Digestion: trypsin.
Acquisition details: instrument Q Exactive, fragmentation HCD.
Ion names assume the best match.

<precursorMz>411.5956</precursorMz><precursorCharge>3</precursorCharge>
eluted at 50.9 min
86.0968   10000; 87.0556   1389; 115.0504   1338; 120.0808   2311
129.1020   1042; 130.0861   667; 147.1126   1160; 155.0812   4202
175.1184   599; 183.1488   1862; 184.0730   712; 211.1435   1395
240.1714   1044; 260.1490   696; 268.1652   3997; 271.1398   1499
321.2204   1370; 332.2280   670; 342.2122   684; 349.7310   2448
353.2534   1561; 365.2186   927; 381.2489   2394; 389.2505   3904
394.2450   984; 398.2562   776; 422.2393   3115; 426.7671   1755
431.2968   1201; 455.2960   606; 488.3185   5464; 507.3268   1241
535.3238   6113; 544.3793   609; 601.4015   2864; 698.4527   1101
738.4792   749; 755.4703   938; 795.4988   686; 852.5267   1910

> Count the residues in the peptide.
Its length is 11 residues.

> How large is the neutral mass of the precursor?
It is 1231.765 Da, since (m/z − 1.00728) × 3 gives that value.

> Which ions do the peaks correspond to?
ion	m/z
Imm-L/I	86.0968
y1-18	129.1020
y1-17	130.0861
y1	147.1126
internal PG	155.0812
a2	183.1488
b2	211.1435
a3	240.1714
b3	268.1652
internal VK(+114.04)	342.2122
y5^2+	349.7310
a4	353.2534
internal PGLP	365.2186
b4	381.2489
y2	389.2505
internal PGLPG	422.2393
y7^2+	426.7671
internal LVK(+114.04)	455.2960
y3	488.3185
a6	507.3268
b6	535.3238
y4	601.4015
y5	698.4527
y6	755.4703
y7	852.5267

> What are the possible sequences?
LPGLPGPLVK(+114.04)K (confident, 99%)

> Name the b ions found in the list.
b2, b3, b4 and b6.

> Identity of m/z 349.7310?
The signal at m/z 349.7310 corresponds to y5^2+, namely the last 5 residues (PLVKK), charge 2+.

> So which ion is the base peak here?
The signal at m/z 86.0968 corresponds to Imm-L/I, namely the immonium ion of leucine or isoleucine.